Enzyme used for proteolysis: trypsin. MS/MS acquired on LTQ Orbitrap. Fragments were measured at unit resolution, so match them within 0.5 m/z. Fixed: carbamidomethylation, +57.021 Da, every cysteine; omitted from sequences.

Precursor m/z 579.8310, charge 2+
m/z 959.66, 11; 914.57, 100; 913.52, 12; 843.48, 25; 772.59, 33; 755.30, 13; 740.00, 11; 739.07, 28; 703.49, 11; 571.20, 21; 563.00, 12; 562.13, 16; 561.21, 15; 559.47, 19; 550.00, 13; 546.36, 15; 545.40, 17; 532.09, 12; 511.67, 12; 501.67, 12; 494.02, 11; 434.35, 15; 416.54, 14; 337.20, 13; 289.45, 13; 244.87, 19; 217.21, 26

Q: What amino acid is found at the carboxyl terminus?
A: It is lysine (K).

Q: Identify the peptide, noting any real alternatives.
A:
1. MIAANLEGLVK: 99%

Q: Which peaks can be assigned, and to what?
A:
ion	m/z
y9	914.57
y7	772.59
a2	217.21
y8	843.48
precursor-H2O^2	571.20
y5	545.40
y4	416.54
b9	913.52

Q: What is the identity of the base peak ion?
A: m/z: 914.57 | Ion: y9 | Description: the last 9 residues (AANLEGLVK), charge 1+

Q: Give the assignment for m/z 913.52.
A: That's b9 at m/z 913.52, in other words the first 9 residues (MIAANLEGL), charge 1+.

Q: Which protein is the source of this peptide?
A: Peroxisomal fatty acid beta-oxidation multifunctional protein (MFP, Q8W1L6), residues 351 to 361 (shared; other genes: 1).